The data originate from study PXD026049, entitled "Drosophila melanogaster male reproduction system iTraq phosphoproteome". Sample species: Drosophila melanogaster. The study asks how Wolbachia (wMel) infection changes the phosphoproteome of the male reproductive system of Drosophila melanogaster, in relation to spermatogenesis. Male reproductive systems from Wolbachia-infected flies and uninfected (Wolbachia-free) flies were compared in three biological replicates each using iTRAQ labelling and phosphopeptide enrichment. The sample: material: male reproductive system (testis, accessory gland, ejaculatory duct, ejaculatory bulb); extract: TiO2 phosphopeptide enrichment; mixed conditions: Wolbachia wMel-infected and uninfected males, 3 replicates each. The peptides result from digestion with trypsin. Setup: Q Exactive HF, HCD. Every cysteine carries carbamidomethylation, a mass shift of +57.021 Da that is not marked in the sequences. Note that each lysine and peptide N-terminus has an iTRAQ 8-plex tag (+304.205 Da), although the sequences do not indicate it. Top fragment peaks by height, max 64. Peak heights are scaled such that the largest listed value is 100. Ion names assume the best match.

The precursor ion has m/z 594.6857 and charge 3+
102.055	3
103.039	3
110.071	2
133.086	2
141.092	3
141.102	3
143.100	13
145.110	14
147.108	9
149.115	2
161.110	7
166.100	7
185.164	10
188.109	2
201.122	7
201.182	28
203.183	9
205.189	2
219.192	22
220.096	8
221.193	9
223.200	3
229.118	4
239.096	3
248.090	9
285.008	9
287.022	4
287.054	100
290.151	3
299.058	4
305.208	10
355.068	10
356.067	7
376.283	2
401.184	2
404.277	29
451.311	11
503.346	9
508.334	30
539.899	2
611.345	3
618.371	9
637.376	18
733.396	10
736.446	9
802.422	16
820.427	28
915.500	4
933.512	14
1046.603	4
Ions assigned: y1+ (451.31), y2+ (508.33), y3+ (637.38), y4+ (736.45), b1+ (404.28), b2+ (503.35), b3+ (618.37), b4+ (733.40), b5+ (820.43), b6+ (933.51), b7+ (1046.60), b5-H2O+ (802.42), b6-H2O+ (915.50), a1+ (376.28), imm E (102.06), intact tag (305.21)
First choice: VVDDSILVEGK (0.99)
Elemental formula: C65[13C]14H136N18[15N]2O25
Monoisotopic mass: 1781.0396 Da
Mass error: -2.4 ppm
Cleavages seen: 10 of 10
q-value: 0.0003
Protein: Heat shock protein 26 (Hsp26, P02517)
Location: 107-117
Organism: Drosophila melanogaster
Order not shown by the fragments: none